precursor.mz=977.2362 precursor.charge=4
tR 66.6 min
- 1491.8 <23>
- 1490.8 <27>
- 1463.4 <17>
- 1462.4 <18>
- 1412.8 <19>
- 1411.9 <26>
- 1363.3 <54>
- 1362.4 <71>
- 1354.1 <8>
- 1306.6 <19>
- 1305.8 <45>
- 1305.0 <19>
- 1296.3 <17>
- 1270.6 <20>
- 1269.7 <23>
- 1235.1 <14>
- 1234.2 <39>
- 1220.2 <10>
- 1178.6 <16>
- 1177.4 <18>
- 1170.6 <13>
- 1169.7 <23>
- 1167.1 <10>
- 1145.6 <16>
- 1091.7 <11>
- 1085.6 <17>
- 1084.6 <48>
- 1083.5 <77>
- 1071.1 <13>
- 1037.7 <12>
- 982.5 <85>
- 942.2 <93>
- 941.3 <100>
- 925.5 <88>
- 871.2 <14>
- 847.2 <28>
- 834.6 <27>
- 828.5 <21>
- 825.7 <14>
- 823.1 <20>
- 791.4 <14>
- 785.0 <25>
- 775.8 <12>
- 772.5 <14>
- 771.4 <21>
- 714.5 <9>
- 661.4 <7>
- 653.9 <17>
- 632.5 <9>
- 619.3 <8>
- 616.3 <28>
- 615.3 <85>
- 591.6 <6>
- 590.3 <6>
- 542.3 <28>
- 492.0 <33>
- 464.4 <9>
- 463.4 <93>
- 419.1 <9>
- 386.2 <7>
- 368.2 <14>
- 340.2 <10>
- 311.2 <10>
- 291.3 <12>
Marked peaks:
291.3: y3 +GSK
419.1: y4 +Q
615.3: y6 +PV
714.5: y7 +V
771.4: y8 +G
386.2: y8(2+)
828.5: y9 +G
925.5: y10 +P
463.4: y10(2+)
982.5: y11 +G
492.0: y11(2+)
1083.5: y12 +T
542.3: y12(2+)
619.3: b5
791.4: b7 +GD
653.9: b12(2+)
785.0: b14(2+) +FD
834.6: b15(2+) +V
1169.7: b22(2+)
1234.2: b23(2+) +E
823.1: b23(3+)
1269.7: b24(2+) +A
1305.0: b25(2+) +A
1362.4: b26(2+) +N
1411.9: b27(2+) +V
1462.4: b28(2+) +T
1490.8: b29(2+) +G
1296.3: b25-18(2+)
616.3: y6+i
1084.6: y12+i
Sequence: YLRSVGDGETVEFDVVEGEKGAEAANVTGPGGVPVQGSK isolated at M+1, very likely, 90%
Theoretical neutral mass: 3903.9127 Da; Intensity explained: 59%; Cleavages seen: 19 of 38; Source protein: Y-box-binding protein 1 (Ybx1, P62960); Residues: 97-135; Neutral mass: 3904.916 Da (M+1 peak); Residues whose order the peaks leave open: Y1-V5, G6-D7, G8-E12, F13-D14, V16-A22, P34-V35, G37-K39

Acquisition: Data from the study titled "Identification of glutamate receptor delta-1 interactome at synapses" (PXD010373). Derived from Mus musculus. Recorded for this sample: strain: Swiss; material: brain synaptic membrane fraction; time: postnatal day 15; extract: immunoprecipitation, on-bead tryptic digest. Proteolysis: trypsin. Instrument: Orbitrap Fusion Lumos; fragmentation: HCD. Low-resolution MS/MS; allow 0.5 m/z on fragment masses.